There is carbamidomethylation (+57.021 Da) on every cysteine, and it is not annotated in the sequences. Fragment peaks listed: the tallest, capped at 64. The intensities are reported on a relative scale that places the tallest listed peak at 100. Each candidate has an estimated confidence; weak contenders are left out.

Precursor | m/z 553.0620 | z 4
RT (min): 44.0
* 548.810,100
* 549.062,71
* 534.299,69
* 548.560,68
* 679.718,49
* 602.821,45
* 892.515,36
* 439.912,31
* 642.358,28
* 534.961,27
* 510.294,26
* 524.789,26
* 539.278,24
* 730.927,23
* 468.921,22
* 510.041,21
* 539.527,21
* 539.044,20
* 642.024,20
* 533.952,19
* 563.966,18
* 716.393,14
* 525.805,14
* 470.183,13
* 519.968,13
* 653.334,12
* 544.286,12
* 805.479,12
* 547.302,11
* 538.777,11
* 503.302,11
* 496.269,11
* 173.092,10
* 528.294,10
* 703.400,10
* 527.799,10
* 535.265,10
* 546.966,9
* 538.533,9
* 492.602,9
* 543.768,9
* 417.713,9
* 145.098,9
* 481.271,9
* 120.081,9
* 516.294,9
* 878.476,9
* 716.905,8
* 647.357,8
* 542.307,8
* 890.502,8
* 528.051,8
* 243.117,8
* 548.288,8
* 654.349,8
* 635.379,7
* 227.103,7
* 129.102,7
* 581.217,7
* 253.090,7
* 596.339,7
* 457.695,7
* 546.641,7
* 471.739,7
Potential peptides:
- TALHFAVGRNHLSAVDFLLK | confident
PTMs: none | Molecular formula: C102H161N29O26 | Backbone bonds with an ion: 11 of 19 | Observed mass: 2208.219 Da | Order taken from the database: F5-N10, F17-K20
Assignments:
immonium F: 120.081
y(1)-18: 129.102
a(2): 145.098
b(2): 173.092
b(12)(3+): 439.912
b(13)(3+): 468.921
b(14)(3+): 492.602
y(9)(2+): 503.302
y(18)(4+): 510.041
y(18)(4+) iso1: 510.294
y(19)(4+): 527.799
y(19)(4+) iso1: 528.051
b(10)(2+): 534.299
prec-18(4+): 548.560
prec-17(4+): 548.810
prec-17(4+) iso1: 549.062
b(16)(3+): 563.966
y(16)(3+): 596.339
b(11)(2+): 602.821
y(5): 635.379
y(17)(3+): 642.024
y(17)(3+) iso1: 642.358
y(18)(3+): 679.718
y(19)(3+): 703.400
y(7): 805.479
y(8): 892.515

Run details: Sample conditions: run type: standard. Method used for fragmentation: HCD. No biological sample was used; the peptides were synthesised.